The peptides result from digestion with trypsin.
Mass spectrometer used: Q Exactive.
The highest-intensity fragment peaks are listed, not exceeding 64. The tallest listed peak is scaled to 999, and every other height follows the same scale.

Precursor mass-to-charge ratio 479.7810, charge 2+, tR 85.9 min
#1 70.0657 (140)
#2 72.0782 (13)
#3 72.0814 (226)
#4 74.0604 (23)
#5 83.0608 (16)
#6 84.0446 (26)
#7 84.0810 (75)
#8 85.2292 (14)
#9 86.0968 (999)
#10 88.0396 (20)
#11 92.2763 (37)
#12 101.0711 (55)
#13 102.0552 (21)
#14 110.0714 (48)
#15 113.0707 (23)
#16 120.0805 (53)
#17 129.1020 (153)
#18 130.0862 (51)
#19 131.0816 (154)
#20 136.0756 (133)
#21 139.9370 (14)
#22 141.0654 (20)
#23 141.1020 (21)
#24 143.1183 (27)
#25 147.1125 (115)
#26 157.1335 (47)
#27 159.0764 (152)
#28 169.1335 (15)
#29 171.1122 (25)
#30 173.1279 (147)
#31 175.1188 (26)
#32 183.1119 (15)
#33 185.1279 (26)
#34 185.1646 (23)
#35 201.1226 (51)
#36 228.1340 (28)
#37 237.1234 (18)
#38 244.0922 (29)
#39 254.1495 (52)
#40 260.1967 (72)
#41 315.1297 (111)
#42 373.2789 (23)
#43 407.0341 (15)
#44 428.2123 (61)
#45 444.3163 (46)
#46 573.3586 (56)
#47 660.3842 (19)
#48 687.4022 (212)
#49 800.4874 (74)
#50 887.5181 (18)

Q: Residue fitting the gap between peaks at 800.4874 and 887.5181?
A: With a residue mass of 87.0320, serine (S) matches the gap of 87.0307.

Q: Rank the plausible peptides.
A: ASINEAILK - 99%

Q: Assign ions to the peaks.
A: y1 +K 147.1125; y2 +L 260.1967; y3 +I 373.2789; y4 +A 444.3163; y5 +E 573.3586; y6 +N 687.4022; y7 +I 800.4874; y8 +S 887.5181; b2 +AS 159.0764; y1-H2O 129.1020; y1-NH3 130.0862; b2-H2O 141.0654; b3-H2O 254.1495; a2 131.0816; int(AI-CO) 157.1335; int(SI-CO) 173.1279; int(SI-H2O) 183.1119; int(AI) 185.1279; int(SI) 201.1226; int(IN) 228.1340; int(NE) 244.0922; int(NEA) 315.1297; int(INEA) 428.2123; imm. E-H2O 84.0446; imm. K-NH3 84.0810; imm. L/I 86.0968; imm. E 102.0552

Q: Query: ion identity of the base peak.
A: m/z 86.0968: imm. L/I, the immonium ion of leucine or isoleucine.